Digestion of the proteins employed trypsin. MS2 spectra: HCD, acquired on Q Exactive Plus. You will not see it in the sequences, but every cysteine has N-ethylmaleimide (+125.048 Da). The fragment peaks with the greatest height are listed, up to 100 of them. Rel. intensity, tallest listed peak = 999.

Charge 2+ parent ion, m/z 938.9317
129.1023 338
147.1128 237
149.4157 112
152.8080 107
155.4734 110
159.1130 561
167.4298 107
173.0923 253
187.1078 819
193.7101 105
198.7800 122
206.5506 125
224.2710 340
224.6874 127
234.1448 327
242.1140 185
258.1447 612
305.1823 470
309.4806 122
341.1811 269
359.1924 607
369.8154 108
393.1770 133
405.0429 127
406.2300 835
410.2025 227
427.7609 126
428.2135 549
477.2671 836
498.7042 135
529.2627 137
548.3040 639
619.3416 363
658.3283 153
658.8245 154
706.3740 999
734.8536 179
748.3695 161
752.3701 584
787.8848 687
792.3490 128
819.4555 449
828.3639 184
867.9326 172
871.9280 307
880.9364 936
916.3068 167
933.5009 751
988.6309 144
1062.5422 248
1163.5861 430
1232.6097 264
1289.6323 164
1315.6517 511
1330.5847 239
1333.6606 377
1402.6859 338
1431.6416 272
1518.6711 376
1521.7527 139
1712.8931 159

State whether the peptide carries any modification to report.
Yes - phosphorylation on S7.

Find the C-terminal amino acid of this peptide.
K = lysine.

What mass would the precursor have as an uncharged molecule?
1875.849 Da, obtained as 2 × (m/z − 1.00728).

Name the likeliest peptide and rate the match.
SVATSTS(ph)TENLSAAATASK
Estimated probability: 0.99
Other contenders: none found

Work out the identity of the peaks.
129.1023 y1-18 | 147.1128 y1 | 159.1130 a2 | 173.0923 int(AT) | 187.1078 b2 | 234.1448 y2 | 258.1447 b3 | 305.1823 y3 | 341.1811 b4-18 | 359.1924 b4 | 406.2300 y4 | 428.2135 b5-18 | 477.2671 y5 | 529.2627 b6-18 | 548.3040 y6 | 619.3416 y7 | 706.3740 y8 | 819.4555 y9 | 933.5009 y10 | 1062.5422 y11 | 1163.5861 y12 | 1232.6097 y13-98 | 1330.5847 y13 | 1333.6606 y14-98 | 1431.6416 y14 | 1518.6711 y15 | 1521.7527 y16-98

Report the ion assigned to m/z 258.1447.
Peak m/z 258.1447 -> b3: the first 3 residues (SVA), charge 1+.

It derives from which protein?
La-related protein Larp4B (Larp4B, Q9I7T7), residues 1364 to 1382.

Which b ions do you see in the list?
b2, b3 and b4.

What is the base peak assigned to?
m/z 706.3740 is due to y8, that is, the last 8 residues (SAAATASK), charge 1+.